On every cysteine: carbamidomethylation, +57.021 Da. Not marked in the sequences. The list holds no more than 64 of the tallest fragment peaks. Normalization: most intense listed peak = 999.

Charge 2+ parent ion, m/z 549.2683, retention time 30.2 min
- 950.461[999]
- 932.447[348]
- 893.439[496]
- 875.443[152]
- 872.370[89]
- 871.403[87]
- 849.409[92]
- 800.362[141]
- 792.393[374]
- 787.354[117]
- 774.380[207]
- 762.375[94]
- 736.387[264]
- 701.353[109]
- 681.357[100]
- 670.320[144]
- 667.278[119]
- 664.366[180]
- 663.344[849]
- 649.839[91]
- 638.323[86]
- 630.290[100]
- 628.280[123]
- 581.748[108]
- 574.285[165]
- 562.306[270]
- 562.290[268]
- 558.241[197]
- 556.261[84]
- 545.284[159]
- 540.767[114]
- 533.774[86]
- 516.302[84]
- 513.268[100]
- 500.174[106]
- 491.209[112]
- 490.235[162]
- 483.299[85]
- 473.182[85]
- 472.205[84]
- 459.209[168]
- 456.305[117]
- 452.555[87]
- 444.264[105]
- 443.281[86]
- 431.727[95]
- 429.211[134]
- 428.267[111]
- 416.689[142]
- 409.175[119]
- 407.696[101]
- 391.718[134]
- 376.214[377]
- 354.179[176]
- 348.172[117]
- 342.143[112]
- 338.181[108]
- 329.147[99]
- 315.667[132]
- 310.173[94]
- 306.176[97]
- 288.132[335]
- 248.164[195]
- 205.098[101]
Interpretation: not identified
Precursor neutral mass: 1096.522 Da

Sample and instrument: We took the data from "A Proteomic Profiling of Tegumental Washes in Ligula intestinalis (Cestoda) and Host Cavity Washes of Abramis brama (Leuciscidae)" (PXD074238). Sample conditions: extract: PBS wash with protease inhibitors. The peptides come from proteins digested with trypsin. The mass spectrometer was timsTOF Pro.